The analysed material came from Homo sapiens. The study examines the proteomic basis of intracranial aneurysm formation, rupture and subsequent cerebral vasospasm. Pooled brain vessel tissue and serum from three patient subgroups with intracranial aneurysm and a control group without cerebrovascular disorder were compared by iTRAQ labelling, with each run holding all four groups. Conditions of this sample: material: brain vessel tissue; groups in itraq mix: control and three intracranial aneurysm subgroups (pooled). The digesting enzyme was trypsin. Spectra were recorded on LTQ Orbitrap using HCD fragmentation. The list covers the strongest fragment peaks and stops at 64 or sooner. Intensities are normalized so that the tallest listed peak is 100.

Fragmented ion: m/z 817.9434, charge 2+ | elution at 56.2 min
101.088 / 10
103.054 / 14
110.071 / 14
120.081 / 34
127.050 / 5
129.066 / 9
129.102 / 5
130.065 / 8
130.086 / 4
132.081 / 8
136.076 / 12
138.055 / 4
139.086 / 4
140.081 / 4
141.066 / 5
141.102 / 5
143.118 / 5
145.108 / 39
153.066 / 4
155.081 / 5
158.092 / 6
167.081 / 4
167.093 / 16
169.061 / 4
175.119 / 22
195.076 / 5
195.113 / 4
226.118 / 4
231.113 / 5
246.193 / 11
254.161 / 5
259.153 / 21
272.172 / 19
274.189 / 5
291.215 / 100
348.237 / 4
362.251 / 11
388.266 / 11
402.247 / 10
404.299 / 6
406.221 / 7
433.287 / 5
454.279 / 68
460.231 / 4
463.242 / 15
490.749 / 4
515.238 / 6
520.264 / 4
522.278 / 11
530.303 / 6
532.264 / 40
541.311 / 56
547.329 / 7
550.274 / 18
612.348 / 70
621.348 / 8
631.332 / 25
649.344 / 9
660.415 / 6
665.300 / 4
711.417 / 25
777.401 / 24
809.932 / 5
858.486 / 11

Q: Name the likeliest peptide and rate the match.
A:
- (itraq4)-NFGSVQFVASYK(itraq4), near certain, 99%

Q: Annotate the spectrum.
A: y1 291.215; y2 454.279; y3 541.311; y4 612.348; y5 711.417; y6 858.486; b1 259.153; b2 406.221; b3 463.242; b4 550.274; b5 649.344; b6 777.401; y1-NH3 274.189; b4-H2O 532.264; b5-H2O 631.332; a4 522.278; a5 621.348; imm F 120.081; imm Y 136.076; whole tag 145.108

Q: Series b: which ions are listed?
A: b1, b2, b3, b4, b5 and b6.